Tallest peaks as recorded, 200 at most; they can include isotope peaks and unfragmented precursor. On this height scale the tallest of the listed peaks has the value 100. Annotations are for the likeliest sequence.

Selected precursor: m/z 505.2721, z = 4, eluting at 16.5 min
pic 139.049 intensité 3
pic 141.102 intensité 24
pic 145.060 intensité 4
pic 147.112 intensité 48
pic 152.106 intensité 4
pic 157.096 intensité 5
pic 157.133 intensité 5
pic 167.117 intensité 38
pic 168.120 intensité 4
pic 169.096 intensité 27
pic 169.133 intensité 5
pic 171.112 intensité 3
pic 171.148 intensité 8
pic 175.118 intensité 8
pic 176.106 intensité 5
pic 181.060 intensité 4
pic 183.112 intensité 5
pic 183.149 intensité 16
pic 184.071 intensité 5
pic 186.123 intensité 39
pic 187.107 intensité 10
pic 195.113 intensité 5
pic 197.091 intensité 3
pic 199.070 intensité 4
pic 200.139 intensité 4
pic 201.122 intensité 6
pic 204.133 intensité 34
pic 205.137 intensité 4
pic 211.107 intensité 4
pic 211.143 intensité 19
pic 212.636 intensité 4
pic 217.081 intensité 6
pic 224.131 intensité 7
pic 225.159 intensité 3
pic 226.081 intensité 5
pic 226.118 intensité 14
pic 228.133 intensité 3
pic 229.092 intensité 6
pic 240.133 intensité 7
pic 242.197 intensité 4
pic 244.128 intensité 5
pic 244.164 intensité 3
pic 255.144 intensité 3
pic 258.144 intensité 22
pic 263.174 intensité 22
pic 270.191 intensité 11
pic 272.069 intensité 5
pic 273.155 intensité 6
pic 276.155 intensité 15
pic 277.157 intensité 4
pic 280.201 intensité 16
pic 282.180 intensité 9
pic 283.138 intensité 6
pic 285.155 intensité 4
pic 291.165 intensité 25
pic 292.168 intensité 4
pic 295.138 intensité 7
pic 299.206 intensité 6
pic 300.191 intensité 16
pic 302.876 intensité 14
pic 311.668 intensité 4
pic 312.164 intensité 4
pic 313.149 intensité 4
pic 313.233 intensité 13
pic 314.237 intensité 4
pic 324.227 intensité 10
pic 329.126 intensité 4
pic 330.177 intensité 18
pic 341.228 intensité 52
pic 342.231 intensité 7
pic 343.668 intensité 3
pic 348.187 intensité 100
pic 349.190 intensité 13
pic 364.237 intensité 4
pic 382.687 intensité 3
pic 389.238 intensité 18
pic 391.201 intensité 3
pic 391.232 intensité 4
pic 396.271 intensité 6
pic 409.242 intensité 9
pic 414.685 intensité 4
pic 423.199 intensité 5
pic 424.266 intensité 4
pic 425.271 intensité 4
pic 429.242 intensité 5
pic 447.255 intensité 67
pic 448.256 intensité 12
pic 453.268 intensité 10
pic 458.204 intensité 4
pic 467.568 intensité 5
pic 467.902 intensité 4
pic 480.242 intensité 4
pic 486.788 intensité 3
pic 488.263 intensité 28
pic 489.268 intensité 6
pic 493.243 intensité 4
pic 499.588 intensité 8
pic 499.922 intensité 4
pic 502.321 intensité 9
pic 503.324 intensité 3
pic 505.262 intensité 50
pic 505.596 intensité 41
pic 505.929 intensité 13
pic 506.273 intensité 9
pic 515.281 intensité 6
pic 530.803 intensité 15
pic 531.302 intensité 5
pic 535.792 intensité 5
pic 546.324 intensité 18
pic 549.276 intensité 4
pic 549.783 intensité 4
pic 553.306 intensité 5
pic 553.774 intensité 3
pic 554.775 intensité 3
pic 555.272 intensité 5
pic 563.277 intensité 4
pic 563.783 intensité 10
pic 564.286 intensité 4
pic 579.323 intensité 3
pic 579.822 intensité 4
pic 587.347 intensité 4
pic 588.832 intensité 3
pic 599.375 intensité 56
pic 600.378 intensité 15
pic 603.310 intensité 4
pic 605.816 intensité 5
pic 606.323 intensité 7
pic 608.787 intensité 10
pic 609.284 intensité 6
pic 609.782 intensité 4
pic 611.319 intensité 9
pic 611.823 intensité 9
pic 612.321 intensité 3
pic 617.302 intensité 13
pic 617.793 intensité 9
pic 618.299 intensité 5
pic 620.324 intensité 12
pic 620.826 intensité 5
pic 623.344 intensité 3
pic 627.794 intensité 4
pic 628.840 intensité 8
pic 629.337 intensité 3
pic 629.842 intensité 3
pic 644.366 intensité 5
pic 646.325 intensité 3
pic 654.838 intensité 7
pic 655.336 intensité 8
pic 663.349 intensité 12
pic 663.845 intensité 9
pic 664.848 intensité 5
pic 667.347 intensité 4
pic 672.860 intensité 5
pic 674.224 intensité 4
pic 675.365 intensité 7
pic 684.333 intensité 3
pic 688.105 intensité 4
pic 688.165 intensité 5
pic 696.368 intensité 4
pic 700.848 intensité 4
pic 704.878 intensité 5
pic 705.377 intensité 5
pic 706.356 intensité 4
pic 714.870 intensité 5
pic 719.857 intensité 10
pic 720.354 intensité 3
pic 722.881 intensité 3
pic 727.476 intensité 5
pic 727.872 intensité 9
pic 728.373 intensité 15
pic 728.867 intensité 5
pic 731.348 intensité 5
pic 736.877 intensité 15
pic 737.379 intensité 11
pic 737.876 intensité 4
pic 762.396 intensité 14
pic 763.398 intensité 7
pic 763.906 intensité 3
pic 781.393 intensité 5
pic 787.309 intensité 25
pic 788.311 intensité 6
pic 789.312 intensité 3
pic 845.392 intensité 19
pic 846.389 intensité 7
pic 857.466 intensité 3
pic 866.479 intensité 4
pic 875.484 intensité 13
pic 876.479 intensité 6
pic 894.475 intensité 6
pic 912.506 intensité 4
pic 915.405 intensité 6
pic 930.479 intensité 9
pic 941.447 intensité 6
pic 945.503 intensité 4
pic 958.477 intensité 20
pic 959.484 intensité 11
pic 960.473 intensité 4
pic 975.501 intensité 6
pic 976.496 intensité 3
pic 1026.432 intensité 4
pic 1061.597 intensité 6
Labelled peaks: 348.187 y4, 447.255 y5, 341.228 b3, 147.112 y1, 186.123 y2-H2O, 204.133 y2, 488.263 b4, 291.165 y3, 958.477 b8, 845.392 b7, 330.177 y4-H2O, 546.324 y6, 728.373 b12-H2O++ M+1, 736.877 b12++, 530.803 y10++, 762.396 y8, 226.118 int. VGS-H2O, 875.484 y9, 313.233 a3, 349.190 y4 M+1, 617.302 b5, 663.349 b11-H2O++, 448.256 y5 M+1, 620.324 b10-NH3++, 959.484 b8 M+1, 737.379 b12++ M+1, 270.191 b2, 563.783 b9-NH3++, 187.107 y2-NH3, 930.479 a8, 727.872 b12-H2O++, 663.845 b11-H2O++ M+1, 628.840 b10++, 342.231 b3 M+1, 224.131 y5++, 763.398 y8 M+1, 675.365 y7, 846.389 b7 M+1, 515.281 int. K[Carbamidomethyl]LSE, 489.268 parent-CH4SO++++, 876.479 y9 M+1, 229.092 int. NN, 217.081 int. SE, 201.122 int. LS, 941.447 b8-NH3, 299.206 int. IK[Carbamidomethyl], 894.475 b8-CH4SO, 273.155 y3-H2O, 553.306 b5-CH4SO, 781.393 b7-CH4SO, 183.112 int. LS-H2O, 620.826 b10-NH3++ M+1, 423.199 b7++, 731.348 b6, 531.302 y10++ M+1, 429.242 y5-H2O, 244.128 int. VGS, 644.366 y12++, 157.096 int. VG, 200.139 int. NI-CO, 414.685 b7-NH3++, 667.347 b6-CH4SO, 205.137 y2 M+1, 242.197 a2, 424.266 b4-CH4SO, 199.070 int. SE-H2O, 587.347 y11++, 292.168 y3 M+1, 314.237 a3 M+1, 564.286 b9-NH3++ M+1, 737.876 b12++ M+2, 145.060 int. GS, 857.466 y9-H2O, 629.842 b10++ M+2, 228.133 int. NI, 629.337 b10++ M+1
Peptide call: RLAM[Oxidation]ENNIK[Carbamidomethyl]LSEVVGSGK
Confidence: highly likely
Elemental formula: C84H148N26O29S
Precursor error: -1.6 ppm
Share of listed intensity explained: 49%
From protein: Lipoamide acyltransferase component of branched-chain alpha-keto acid dehydrogenase complex, mitochondrial (Dbt, P53395)
Taxon: Mus musculus
Neutral mass: 2017.059 Da

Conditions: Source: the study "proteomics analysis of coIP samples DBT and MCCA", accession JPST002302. Biological source: Mus musculus. Experimental condition: genotype: wild type; treatment: anti-DBT antibody pull-down. The enzyme used for digestion was trypsin. Instrument and fragmentation method: Q Exactive, HCD.